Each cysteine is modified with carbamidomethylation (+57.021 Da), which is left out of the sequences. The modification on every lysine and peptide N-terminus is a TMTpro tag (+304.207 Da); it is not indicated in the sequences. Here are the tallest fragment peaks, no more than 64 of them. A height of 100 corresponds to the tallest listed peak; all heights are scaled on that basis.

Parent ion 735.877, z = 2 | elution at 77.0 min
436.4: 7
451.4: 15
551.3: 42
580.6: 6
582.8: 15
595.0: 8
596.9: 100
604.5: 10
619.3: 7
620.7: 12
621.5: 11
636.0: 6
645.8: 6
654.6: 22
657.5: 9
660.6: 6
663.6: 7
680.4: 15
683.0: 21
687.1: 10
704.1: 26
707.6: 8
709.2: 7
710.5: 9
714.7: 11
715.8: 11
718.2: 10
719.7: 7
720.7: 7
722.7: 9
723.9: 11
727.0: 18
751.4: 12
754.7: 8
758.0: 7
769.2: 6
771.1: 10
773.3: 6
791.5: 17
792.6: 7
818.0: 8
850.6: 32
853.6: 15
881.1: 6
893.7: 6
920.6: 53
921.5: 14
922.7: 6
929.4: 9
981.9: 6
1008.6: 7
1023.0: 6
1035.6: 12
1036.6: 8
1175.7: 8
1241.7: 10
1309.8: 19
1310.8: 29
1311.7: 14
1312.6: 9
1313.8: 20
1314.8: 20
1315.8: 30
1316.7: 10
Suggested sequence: MDEAVWRPY, 99%
Mods: only the fixed ones; Calculated mass: 1469.7298 Da; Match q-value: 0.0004; Protein match: Runt-related transcription factor 3 (RUNX3, Q13761); Residues: 407-415; Species: Homo sapiens; Neutral mass: 1469.739 Da; Order taken from the database: W6-R7, P8-Y9
Ions assigned: 436.4 is b1; 551.3 is b2; 596.9 is b7^2; 680.4 is b3; 727.0 is precursor-H2O^2; 751.4 is b4; 791.5 is y6; 792.6 is y6 M+1; 850.6 is b5; 920.6 is y7; 921.5 is y7 M+1; 1008.6 is a6; 1035.6 is y8; 1175.7 is b7-NH3

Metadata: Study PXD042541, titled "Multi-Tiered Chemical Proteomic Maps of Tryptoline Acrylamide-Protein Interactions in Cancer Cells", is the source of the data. The origin of the sample is Homo sapiens. Sample details: strain: Ramos; material: cells. Protease used: trypsin. The data were collected using CID fragmentation. Expect fragment mass errors of up to 0.5 m/z.